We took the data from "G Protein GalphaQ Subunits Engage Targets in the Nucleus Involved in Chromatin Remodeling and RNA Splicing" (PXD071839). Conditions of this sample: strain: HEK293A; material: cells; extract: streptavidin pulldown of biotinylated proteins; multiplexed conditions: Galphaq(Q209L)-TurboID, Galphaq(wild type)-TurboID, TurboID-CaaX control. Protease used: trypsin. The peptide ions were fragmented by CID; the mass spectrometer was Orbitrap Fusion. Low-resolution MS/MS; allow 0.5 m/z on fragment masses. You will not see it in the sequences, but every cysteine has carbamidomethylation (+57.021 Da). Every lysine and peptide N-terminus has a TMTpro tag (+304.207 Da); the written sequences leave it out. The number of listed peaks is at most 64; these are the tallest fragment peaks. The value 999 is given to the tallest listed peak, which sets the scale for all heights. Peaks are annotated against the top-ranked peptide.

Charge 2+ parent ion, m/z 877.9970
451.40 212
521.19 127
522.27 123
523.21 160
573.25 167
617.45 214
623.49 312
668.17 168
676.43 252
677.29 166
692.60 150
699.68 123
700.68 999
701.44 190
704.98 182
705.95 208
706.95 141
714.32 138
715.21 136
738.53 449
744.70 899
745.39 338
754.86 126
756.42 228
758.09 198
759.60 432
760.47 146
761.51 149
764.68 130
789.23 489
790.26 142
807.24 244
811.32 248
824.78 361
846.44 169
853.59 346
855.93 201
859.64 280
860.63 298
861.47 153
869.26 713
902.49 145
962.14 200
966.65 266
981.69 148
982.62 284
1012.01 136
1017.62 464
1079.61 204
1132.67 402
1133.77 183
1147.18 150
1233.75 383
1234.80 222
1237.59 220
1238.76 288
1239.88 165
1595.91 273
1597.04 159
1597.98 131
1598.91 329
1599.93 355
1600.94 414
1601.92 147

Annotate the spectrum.
451.40 = y(1), 623.49 = y(3), 738.53 = y(4), 853.59 = y(5), 966.65 = y(6), 1079.61 = y(7), 676.43 = b(3), 902.49 = b(5), 1017.62 = b(6), 1132.67 = b(7), 1233.75 = b(8), 761.51 = a(4), 869.26 = precursor-18^2, 1133.77 = b(7) M+1, 1234.80 = b(8) M+1

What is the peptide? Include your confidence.
NQEILDDTAK 0.99

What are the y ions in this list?
y1, y3, y4, y5, y6 and y7.